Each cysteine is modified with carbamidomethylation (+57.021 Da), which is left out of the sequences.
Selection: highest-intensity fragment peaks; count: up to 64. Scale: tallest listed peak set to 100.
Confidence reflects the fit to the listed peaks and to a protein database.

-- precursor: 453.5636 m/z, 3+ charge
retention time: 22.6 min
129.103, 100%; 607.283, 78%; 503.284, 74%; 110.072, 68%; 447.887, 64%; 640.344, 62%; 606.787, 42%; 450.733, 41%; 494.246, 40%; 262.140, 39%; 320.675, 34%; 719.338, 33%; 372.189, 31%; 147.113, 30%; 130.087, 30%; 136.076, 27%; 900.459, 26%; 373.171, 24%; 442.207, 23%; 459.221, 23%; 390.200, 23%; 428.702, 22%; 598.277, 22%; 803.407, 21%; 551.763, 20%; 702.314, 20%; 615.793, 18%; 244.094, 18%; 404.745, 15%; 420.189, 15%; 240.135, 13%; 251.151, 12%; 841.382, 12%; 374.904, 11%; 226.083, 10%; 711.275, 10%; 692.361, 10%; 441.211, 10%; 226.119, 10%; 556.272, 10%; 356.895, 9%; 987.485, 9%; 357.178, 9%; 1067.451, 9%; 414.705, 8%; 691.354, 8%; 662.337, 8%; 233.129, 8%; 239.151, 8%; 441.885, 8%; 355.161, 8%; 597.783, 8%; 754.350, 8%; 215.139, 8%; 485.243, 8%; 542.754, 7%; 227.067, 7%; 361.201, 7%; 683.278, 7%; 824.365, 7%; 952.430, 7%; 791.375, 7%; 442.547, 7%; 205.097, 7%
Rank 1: KQDSPYHLQDK
Conf.: secure, 99%
Modifications: none
Calculated mass: 1357.6626 Da
Precursor error: +4.7 ppm
Backbone bonds with an ion: 10 of 10
Protein match: Protein AKNAD1 (AKNAD1, Q5T1N1)
Position in protein: 403-413
Protein's organism: Homo sapiens
Order not fixed by the main ion series: none
Fragment ions: immonium H 110.072, y1-H2O 129.103, y1-NH3 130.087, immonium Y 136.076, y1 147.113, b2-H2O 239.151, b2-NH3 240.135, internal QD 244.094, internal HL 251.151, y2 262.140, y5^2 320.675, b3-NH3 355.161, internal LQD 357.178, b3 372.189, y3-NH3 373.171, y3 390.200, b7-NH3^2 420.189, b7^2 428.702, b4-H2O 441.211, parent-NH3^3 447.887, y7^2 450.733, b4 459.221, b8^2 485.243, y8^2 494.246, y4 503.284, y9-H2O^2 542.754, y9^2 551.763, b5 556.272, b10-H2O^2 597.783, b10-NH3^2 598.277, b10^2 606.787, y10-NH3^2 607.283, y10^2 615.793, y5 640.344, b6-NH3 702.314, b6 719.338, internal PYHLQD 754.350, y6 803.407, y7 900.459, y8 987.485

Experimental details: The sample is from Homo sapiens. MS2 fragmentation method: HCD.